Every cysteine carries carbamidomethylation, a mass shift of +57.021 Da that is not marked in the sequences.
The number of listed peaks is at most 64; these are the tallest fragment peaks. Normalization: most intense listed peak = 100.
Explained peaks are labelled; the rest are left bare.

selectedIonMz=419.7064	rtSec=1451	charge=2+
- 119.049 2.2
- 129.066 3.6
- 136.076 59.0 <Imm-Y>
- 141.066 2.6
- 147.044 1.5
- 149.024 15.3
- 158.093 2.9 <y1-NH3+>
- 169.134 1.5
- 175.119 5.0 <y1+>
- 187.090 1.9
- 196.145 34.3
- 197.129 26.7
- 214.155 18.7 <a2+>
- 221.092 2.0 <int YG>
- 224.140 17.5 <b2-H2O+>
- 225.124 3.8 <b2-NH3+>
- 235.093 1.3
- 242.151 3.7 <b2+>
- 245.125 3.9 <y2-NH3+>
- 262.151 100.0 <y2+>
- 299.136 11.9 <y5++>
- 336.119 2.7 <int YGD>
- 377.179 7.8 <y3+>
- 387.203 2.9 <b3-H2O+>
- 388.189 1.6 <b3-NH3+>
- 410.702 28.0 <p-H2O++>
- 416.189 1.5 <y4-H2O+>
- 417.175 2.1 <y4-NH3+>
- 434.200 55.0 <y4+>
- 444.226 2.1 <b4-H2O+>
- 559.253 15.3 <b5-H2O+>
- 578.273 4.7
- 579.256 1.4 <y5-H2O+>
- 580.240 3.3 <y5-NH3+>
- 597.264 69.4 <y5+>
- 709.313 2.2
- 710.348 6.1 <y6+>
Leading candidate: QLYGDSR (firm, 99%)
Mods: none
Calculated mass: 837.3981 Da
Precursor error: +0.2 ppm
Cleavages seen: 6 of 6
Source protein: Cerebral cavernous malformations 2 protein (CCM2, Q9BSQ5)
Measured neutral mass: 837.398 Da

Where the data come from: Biological source: Homo sapiens. The enzyme used for digestion was trypsin. The peptide ions were fragmented by HCD.